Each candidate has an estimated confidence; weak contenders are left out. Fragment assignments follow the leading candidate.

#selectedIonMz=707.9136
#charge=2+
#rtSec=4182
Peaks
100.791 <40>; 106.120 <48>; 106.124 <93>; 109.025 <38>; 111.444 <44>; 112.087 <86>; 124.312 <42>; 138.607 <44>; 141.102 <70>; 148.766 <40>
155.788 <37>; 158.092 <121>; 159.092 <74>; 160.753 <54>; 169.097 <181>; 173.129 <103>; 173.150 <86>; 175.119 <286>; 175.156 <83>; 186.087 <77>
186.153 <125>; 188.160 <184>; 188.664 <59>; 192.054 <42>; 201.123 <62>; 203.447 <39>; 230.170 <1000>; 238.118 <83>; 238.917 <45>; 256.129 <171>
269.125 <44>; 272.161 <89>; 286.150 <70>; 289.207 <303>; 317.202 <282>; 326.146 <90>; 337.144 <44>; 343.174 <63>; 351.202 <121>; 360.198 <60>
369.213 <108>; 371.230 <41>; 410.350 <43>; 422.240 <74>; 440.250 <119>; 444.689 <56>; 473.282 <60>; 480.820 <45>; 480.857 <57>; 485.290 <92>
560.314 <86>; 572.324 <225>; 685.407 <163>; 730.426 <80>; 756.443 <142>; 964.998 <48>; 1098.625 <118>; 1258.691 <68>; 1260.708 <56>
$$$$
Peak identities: 112.087: imm. R-NH3, 158.092: y1-NH3, 175.119: y1, 230.170: whole tag, 238.118: internal PAS-H2O, 256.129: internal PAS, 272.161: internal ASL, 286.150: y2-NH3, 289.207: a1, 317.202: b1, 343.174: y3-NH3, 360.198: y3, 369.213: internal PASL, 371.230: internal SLAV, 440.250: internal PASLA, 473.282: y4, 485.290: b3, 560.314: y5, 572.324: b4, 685.407: b5, 730.426: y7, 756.443: b6, 1098.625: y11
Potential peptides:
  [TMT6plex]-SPASLAVSLGQR [secure, 99%]
PTMs: a TMT 6/10/11-plex tag on the N-terminus
Elemental formula: C58[13C]4H108N17[15N]O19
Monoisotopic mass: 1413.8143 Da
Precursor mass error: -1.1 ppm
Share of listed intensity explained: 61%
Bonds covered: 9 of 11
Cleavage: one end was not made by the enzyme
Residues whose order the peaks leave open: P2-A3, G10-Q11

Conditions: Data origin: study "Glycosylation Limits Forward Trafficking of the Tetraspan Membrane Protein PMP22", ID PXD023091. The origin of the sample is Homo sapiens. Conditions of this sample: strain: HEK293; material: cell lysate; treatment: anti-myc co-immunoprecipitation (PMP22 bait); extract: anti-myc immunoprecipitate; method: TMT 6-plex, MudPIT LC-MS/MS. Cleaved with trypsin. Note that fragmentation was by HCD.